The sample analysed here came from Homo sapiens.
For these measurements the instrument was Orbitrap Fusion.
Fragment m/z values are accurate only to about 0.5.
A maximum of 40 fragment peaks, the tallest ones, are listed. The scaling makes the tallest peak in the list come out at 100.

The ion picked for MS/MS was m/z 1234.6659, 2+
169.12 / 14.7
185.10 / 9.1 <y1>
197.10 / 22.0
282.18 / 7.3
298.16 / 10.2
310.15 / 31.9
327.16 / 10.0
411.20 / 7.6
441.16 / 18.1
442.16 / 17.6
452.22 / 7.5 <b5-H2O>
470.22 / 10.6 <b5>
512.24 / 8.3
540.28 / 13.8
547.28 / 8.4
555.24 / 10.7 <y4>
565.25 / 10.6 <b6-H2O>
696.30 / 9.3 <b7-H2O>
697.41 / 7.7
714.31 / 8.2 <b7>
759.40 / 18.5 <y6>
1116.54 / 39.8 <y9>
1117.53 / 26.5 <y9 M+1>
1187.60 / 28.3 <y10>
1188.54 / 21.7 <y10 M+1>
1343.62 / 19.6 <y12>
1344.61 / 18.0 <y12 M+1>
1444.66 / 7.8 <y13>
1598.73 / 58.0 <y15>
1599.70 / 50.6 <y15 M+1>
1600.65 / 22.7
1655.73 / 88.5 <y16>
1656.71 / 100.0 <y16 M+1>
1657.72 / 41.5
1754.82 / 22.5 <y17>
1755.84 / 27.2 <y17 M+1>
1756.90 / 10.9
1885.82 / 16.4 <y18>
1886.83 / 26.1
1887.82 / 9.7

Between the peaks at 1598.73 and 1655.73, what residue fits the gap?
The gap amounts to 57.00; the matching residue is glycine (G) at residue mass 57.02.

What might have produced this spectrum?
1. ATTPVIMVGPGTGVAPFIGFIQER[Label:13C(6)15N(4)] 0.99

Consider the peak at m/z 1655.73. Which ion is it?
The ion y16 gives the peak at m/z 1655.73; it corresponds to the last 16 residues (GPGTGVAPFIGFIQER), charge 1+.